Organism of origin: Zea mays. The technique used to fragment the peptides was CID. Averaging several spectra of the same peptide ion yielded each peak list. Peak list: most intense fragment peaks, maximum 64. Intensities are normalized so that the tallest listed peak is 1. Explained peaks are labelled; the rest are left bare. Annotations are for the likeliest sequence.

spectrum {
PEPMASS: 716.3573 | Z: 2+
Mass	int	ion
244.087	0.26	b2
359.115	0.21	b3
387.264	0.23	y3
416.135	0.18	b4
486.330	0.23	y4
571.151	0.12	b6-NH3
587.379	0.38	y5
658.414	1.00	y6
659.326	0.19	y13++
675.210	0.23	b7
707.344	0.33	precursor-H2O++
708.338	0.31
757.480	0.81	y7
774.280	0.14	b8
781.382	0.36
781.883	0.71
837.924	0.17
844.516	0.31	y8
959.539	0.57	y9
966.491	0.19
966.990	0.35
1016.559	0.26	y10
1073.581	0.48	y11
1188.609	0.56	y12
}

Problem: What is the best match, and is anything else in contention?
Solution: NEDGGN(deam)SVATVVLR
Reliability: high, 99%
Alternatives: -

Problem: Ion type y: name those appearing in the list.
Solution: y3, y4, y5, y6, y7, y8, y9, y10, y11, y12 and y13.

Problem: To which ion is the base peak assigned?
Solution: The ion y6 accounts for m/z 658.414: the last 6 residues (ATVVLR), charge 1+.

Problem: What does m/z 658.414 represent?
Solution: m/z 658.414 = y6; the last 6 residues (ATVVLR), charge 1+.